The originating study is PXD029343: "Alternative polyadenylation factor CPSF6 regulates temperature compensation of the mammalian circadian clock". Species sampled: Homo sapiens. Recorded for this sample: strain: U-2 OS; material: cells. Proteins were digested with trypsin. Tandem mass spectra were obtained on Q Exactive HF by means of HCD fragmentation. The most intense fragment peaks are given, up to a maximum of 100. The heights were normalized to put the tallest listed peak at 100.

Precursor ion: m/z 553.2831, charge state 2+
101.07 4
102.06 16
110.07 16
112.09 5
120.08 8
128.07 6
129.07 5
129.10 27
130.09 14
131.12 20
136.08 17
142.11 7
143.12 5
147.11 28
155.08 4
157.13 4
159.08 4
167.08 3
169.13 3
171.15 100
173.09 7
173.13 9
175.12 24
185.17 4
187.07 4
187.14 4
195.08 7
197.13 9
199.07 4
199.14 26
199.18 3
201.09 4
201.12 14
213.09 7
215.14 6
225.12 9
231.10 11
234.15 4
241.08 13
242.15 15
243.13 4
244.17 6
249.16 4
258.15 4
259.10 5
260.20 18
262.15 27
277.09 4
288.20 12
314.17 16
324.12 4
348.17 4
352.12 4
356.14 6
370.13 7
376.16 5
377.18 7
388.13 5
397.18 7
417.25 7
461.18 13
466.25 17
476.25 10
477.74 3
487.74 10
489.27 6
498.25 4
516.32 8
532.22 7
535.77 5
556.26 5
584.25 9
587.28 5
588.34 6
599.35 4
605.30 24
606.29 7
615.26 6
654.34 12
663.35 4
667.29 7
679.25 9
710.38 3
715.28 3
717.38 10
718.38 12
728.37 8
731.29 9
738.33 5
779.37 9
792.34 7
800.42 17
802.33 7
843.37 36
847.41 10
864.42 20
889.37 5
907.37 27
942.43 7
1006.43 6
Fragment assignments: {"147.11": "y1 +K", "260.20": "y2 +I", "489.27": "y4 +ND", "588.34": "y5 +V", "717.38": "y6 +E", "864.42": "y7 +M[+15.9949]", "242.15": "b2 +LQ", "129.10": "y1-18", "130.09": "y1-17", "800.42": "y7-64", "487.74": "y8-18(2+)", "225.12": "b2-17", "942.43": "b8-17", "101.07": "imm(Q)", "102.06": "imm(E)"}
Best match: LQM[+15.9949]EVNDIK (prob. 0.90)
PTMs: oxidation on M3
Elemental formula: C46H80N12O17S
Precursor mass error: +2.8 ppm
Explained intensity: 20%
Bonds covered: 6 of 8
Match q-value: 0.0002
From protein: SH3 domain-containing kinase-binding protein 1 (SH3KBP1, Q96B97)
Protein positions: 651-659
Protein's organism: Homo sapiens
Residues whose order the peaks leave open: L1-Q2, N6-D7